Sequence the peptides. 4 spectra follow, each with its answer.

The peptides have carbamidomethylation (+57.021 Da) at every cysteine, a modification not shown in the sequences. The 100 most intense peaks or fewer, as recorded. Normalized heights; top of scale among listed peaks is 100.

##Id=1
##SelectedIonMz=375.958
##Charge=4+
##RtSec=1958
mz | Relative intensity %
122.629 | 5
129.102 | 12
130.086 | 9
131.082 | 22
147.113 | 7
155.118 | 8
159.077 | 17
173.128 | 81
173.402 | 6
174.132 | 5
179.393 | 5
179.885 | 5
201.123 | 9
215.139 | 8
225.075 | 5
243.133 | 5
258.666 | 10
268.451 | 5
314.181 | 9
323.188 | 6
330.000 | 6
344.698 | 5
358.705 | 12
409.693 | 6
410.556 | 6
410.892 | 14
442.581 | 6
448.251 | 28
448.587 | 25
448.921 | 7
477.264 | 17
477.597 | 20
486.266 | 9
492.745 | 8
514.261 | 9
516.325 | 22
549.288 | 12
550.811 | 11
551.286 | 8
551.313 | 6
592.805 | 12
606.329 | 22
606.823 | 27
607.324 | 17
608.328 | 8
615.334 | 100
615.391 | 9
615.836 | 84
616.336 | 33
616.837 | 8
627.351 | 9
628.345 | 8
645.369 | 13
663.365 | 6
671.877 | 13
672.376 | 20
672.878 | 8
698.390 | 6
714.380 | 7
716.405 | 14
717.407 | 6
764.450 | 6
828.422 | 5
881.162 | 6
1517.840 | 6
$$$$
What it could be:
1) ASLERVEAENRVK - 99%
Modifications: none
Identified fragments: 147.11 [y1] | 516.33 [y4] | 258.67 [y4^2+] | 645.37 [y5] | 323.19 [y5^2+] | 716.41 [y6] | 358.71 [y6^2+] | 550.81 [y9^2+] | 615.33 [y10^2+] | 410.56 [y10^3+] | 671.88 [y11^2+] | 448.25 [y11^3+] | 477.26 [y12^3+] | 159.08 [b2] | 129.10 [y1-H2O] | 130.09 [y1-NH3] | 627.35 [y5-H2O] | 628.35 [y5-NH3] | 314.18 [y5-H2O^2+] | 698.39 [y6-H2O] | 828.42 [y7-NH3] | 606.33 [y10-H2O^2+] | 606.82 [y10-NH3^2+] | 663.37 [y11-NH3^2+] | 131.08 [a2] | 173.13 [int(SL-CO)] | 201.12 [int(SL)] | 215.14 [int(LE-CO)] | 243.13 [int(LE)] | 486.27 [int(SLER)] | 514.26 [int(ERVE)] | 174.13 [int(SL-CO) isotope] | 448.59 [y11^3+ isotope] | 448.92 [y11^3+ 2nd isotope] | 477.60 [y12^3+ isotope] | 551.31 [y9^2+ isotope] | 607.32 [y10-NH3^2+ isotope] | 615.84 [y10^2+ isotope] | 616.34 [y10^2+ 2nd isotope] | 616.84 [y10^2+ 3rd isotope] | 672.38 [y11^2+ isotope] | 672.88 [y11^2+ 2nd isotope] | 717.41 [y6 isotope]

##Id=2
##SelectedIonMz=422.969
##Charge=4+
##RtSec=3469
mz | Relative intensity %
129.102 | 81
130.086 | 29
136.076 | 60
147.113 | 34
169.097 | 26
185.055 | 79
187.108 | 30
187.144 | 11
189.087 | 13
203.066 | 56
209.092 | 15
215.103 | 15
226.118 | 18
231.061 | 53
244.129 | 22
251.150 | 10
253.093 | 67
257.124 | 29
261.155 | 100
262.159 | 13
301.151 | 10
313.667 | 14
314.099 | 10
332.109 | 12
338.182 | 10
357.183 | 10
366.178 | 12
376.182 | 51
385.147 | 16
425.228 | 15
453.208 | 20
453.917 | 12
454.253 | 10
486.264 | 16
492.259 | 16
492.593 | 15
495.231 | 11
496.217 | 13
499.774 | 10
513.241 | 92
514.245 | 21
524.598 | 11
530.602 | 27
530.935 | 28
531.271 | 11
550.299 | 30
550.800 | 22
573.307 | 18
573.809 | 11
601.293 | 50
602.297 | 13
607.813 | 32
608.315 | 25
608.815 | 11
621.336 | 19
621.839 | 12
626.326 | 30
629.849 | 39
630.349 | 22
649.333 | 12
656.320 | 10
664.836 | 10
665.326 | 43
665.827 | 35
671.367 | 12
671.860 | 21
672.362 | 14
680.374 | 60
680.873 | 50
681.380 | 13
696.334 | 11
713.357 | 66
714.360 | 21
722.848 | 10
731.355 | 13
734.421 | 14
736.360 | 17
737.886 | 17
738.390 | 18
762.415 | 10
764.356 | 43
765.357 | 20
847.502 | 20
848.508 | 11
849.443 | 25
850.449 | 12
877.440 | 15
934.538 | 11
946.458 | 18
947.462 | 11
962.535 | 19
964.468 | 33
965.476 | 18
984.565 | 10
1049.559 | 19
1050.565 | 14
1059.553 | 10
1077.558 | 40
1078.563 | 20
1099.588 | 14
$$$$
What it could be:
1) VDDTIRYLSLHDNK - 99%
Modifications: none
Identified fragments: 147.11 [y1] | 261.16 [y2] | 376.18 [y3] | 513.24 [y4] | 257.12 [y4^2+] | 626.33 [y5] | 313.67 [y5^2+] | 713.36 [y6] | 357.18 [y6^2+] | 573.31 [y9^2+] | 629.85 [y10^2+] | 680.37 [y11^2+] | 453.92 [y11^3+] | 737.89 [y12^2+] | 492.26 [y12^3+] | 530.60 [y13^3+] | 215.10 [b2] | 129.10 [y1-H2O] | 130.09 [y1-NH3] | 244.13 [y2-NH3] | 495.23 [y4-H2O] | 496.22 [y4-NH3] | 696.33 [y6-NH3] | 621.34 [y10-NH3^2+] | 671.37 [y11-H2O^2+] | 671.86 [y11-NH3^2+] | 187.11 [a2] | 203.07 [int(DD-CO)] | 231.06 [int(DD)] | 251.15 [int(LH)] | 253.09 [int(HD)] | 314.10 [int(DDT-H2O)] | 332.11 [int(DDT)] | 338.18 [int(SLH)] | 366.18 [int(LHD)] | 453.21 [int(SLHD)] | 486.26 [int(DTIR)] | 136.08 [imm. Y] | 262.16 [y2 isotope] | 454.25 [y11^3+ isotope] | 492.59 [y12^3+ isotope] | 514.25 [y4 isotope] | 530.94 [y13^3+ isotope] | 531.27 [y13^3+ 2nd isotope] | 573.81 [y9^2+ isotope] | 621.84 [y10-NH3^2+ isotope] | 630.35 [y10^2+ isotope] | 672.36 [y11-NH3^2+ isotope] | 680.87 [y11^2+ isotope] | 681.38 [y11^2+ 2nd isotope] | 714.36 [y6 isotope] | 738.39 [y12^2+ isotope]

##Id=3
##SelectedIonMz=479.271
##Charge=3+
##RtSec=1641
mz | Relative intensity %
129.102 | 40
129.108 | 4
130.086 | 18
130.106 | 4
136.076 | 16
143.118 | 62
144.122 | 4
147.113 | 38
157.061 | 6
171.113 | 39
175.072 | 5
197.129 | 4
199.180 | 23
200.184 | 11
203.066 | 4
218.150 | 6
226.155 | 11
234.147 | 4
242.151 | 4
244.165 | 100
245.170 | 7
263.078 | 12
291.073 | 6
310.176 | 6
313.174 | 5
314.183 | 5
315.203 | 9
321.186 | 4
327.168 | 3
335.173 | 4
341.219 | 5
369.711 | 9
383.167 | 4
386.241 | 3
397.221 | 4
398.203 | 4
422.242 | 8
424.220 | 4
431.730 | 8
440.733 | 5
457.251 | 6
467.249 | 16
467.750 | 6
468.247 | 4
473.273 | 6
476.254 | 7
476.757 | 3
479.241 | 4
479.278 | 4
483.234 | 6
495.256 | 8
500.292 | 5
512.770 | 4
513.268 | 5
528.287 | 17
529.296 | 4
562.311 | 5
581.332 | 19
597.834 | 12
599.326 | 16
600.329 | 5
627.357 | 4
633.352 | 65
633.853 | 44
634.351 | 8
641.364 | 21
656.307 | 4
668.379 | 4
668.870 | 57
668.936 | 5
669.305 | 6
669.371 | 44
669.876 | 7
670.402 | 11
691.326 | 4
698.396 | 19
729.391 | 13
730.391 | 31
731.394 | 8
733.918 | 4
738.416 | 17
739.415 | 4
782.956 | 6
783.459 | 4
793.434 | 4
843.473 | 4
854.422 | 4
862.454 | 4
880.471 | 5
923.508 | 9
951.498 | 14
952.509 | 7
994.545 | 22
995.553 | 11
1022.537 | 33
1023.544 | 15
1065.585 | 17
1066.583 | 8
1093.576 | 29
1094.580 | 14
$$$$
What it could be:
1) VAAASRAAPPASAAPK - 99%
Modifications: none
Identified fragments: 147.11 [y1] | 244.17 [y2] | 315.20 [y3] | 386.24 [y4] | 473.27 [y5] | 641.36 [y7] | 321.19 [y7^2+] | 738.42 [y8] | 369.71 [y8^2+] | 562.31 [y12^2+] | 597.83 [y13^2+] | 633.35 [y14^2+] | 668.87 [y15^2+] | 171.11 [b2] | 242.15 [b3] | 627.36 [b7] | 314.18 [b7^2+] | 698.40 [b8] | 129.10 [y1-H2O] | 130.09 [y1-NH3] | 226.16 [y2-H2O] | 143.12 [a2] | 670.40 [a8] | 327.17 [int(PASA)] | 398.20 [int(PASAA)] | 424.22 [int(PPASA)] | 495.26 [int(PPASAA)] | 130.11 [y1-H2O isotope] | 144.12 [a2 isotope] | 245.17 [y2 isotope] | 633.85 [y14^2+ isotope] | 634.35 [y14^2+ 2nd isotope] | 669.37 [y15^2+ isotope] | 669.88 [y15^2+ 2nd isotope] | 739.42 [y8 isotope]

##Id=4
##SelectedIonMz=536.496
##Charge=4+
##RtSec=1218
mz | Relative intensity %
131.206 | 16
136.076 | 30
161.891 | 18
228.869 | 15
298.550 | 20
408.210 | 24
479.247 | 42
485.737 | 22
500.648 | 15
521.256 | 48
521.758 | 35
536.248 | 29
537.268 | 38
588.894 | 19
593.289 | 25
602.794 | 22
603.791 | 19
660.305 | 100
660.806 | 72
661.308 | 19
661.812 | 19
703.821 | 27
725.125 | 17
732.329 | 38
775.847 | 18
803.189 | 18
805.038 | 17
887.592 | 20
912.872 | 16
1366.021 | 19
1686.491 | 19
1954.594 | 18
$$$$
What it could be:
1) GPREASTRDAYDSGSNASSSK - 90%
Modifications: none
Identified fragments: 408.21 [y4] | 479.25 [y5] | 593.29 [y6] | 485.74 [b9^2+] | 521.26 [b10^2+] | 602.79 [b11^2+] | 660.31 [b12^2+] | 703.82 [b13^2+] | 732.33 [b14^2+] | 775.85 [b15^2+] | 136.08 [imm. Y] | 521.76 [b10^2+ isotope] | 660.81 [b12^2+ isotope] | 661.31 [b12^2+ 2nd isotope] | 661.81 [b12^2+ 3rd isotope]

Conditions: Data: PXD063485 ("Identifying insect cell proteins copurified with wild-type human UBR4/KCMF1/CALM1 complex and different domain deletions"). Sample origin: Trichoplusia ni. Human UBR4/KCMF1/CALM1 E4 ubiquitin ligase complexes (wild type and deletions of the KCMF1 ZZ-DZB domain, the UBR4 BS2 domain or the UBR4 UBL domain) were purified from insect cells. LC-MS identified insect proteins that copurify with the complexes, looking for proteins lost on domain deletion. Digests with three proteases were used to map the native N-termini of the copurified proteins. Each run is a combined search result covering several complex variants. Experimental condition: strain: High Five cells; material: purified recombinant human UBR4/KCMF1/CALM1 complex with copurified insect proteins; extract: HisTrap affinity and size-exclusion purification. Proteins were cut into peptides with trypsin. Data were collected with HCD fragmentation on Orbitrap Exploris 480.